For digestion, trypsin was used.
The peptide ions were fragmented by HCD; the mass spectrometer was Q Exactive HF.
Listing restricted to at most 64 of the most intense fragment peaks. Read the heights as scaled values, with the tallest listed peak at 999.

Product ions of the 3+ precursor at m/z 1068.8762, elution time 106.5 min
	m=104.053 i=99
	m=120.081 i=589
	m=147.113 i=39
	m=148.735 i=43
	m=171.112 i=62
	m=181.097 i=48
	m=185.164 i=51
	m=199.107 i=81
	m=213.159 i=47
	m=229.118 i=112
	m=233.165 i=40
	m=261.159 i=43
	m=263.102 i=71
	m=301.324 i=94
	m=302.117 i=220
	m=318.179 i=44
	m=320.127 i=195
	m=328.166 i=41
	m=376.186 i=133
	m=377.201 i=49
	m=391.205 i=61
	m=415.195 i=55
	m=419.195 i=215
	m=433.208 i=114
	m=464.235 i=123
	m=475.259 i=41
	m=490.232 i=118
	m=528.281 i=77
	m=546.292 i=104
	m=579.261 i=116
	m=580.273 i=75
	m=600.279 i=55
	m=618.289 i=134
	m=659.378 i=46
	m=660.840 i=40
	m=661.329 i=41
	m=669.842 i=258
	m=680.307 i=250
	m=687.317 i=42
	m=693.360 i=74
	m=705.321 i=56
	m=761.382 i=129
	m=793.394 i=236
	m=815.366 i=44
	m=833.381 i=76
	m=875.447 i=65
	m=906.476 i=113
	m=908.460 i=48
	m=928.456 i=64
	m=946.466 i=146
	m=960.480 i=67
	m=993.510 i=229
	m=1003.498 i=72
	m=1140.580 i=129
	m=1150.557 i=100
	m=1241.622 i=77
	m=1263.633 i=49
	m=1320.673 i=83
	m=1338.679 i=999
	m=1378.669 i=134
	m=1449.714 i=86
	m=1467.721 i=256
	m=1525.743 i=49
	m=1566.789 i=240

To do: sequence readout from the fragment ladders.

Precursor at m/z 1068.8762 and 3+, hence neutral mass 3203.607 Da.

y ions read from the C-terminal end; the starting point is water plus a proton (19.018):
y1 147.113: +128.095 = K
y3 377.201: +230.088 = a gap that fits E + T (order open)
y4 464.235: +87.034 = S
y5 579.261: +115.026 = D
y6 680.307: +101.046 = T
y7 793.394: +113.087 = L/I
y8 906.476: +113.082 = L/I
y9 993.510: +87.034 = S
y10 1140.580: +147.070 = F
y11 1241.622: +101.042 = T
y12 1338.679: +97.057 = P
y13 1467.721: +129.042 = E
y14 1566.789: +99.068 = V
From the end of the y ladder to the whole peptide (MH+): 1637.83 = a gap of unknown composition

Starting from a proton (1.007), the b series reads from the N-terminus:
b? 320.127: +319.120 = a gap of unknown composition
b? 419.195: +99.068 = V
b? 490.232: +71.037 = A
b? 618.289: +128.057 = Q
b? 705.321: +87.032 = S
b? 833.381: +128.060 = Q
b? 946.466: +113.085 = L/I
b? 1150.557: +204.091 = a gap that fits F + G (order open)
b? 1263.633: +113.076 = L/I
b? 1378.669: +115.036 = D
b? 1525.743: +147.074 = F

Across the two ladders, b 1525.743 to the complement of y 1566.789: 113.09 = L/I

Partial sequence: (319.120 Da)VAQSQL(204.091 Da)LDFLVEPTFSLLTDS(230.088 Da)K. L stands for leucine or isoleucine, which have the same mass.

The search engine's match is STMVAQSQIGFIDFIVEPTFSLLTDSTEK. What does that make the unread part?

STM weighs 319.120, for the gap of 319.120.
GF weighs 204.090, for the gap of 204.091.
TE weighs 230.090, for the gap of 230.088.
The whole peptide comes to 3203.595 Da, against 3203.607 measured.

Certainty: near certain
What each peak is: 104.053 is imm(M), 120.081 is imm(F), 147.113 is y1, 171.112 is internal VA, 181.097 is internal PT-H2O, 185.164 is internal IV-CO, 199.107 is internal PT, 213.159 is internal IV, 229.118 is internal ID, 233.165 is internal FI-CO, 261.159 is internal FI, 263.102 is internal DF, 302.117 is b3-H2O, 318.179 is internal IGF, 320.127 is b3, 376.186 is internal FID, 377.201 is y3, 415.195 is internal AQSQ, 419.195 is b4, 433.208 is internal GFID, 464.235 is y4, 490.232 is b5, 546.292 is internal PTFSL, 579.261 is y5, 600.279 is b6-H2O, 618.289 is b6, 659.378 is internal PTFSLL, 660.840 is y12-H2O^2, 661.329 is y12-NH3^2, 669.842 is y12^2, 680.307 is y6, 687.317 is b7-H2O, 705.321 is b7, 793.394 is y7, 815.366 is b8-H2O, 833.381 is b8, 906.476 is y8, 928.456 is b9-H2O, 946.466 is b9, 993.510 is y9, 1140.580 is y10, 1150.557 is b11, 1241.622 is y11, 1263.633 is b12, 1320.673 is y12-H2O, 1338.679 is y12, 1378.669 is b13, 1449.714 is y13-H2O, 1467.721 is y13, 1525.743 is b14, 1566.789 is y14